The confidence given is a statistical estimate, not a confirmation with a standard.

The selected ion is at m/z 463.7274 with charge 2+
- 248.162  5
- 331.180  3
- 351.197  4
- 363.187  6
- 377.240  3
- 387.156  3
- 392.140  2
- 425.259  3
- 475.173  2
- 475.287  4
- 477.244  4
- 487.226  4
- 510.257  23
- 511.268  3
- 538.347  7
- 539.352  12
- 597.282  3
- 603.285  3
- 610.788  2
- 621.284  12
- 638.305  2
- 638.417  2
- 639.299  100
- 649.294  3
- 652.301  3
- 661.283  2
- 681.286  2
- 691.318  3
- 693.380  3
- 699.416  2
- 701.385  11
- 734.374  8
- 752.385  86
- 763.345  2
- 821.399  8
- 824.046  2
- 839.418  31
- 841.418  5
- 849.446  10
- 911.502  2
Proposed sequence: SSIEFDTK
Confidence: confident
Runners-up: none close
PTMs: none | Monoisotopic mass: 925.4393 Da | Precursor error: +1.0 ppm | Bonds covered: 6 of 7 | Order taken from the database: T7-K8
Peak identities:
m/z 248.16: y2
m/z 363.19: y3
m/z 510.26: y4
m/z 621.28: y5-H2O
m/z 639.30: y5
m/z 661.28: b6-H2O
m/z 734.37: y6-H2O
m/z 752.39: y6
m/z 821.40: y7-H2O
m/z 839.42: y7

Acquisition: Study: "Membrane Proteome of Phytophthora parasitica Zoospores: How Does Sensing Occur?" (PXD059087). Species sampled: Phytophthora nicotianae. Conditions of this sample: material: zoospore flagella membrane fraction; time: zoospore stage; medium: V8 liquid medium, then 2% water agar for 7 days, zoospores released in water; extract: membrane-enriched (Mem-PER), SDS-PAGE gel band in-gel tryptic digest. Digested with trypsin. Acquisition was done on timsTOF Pro.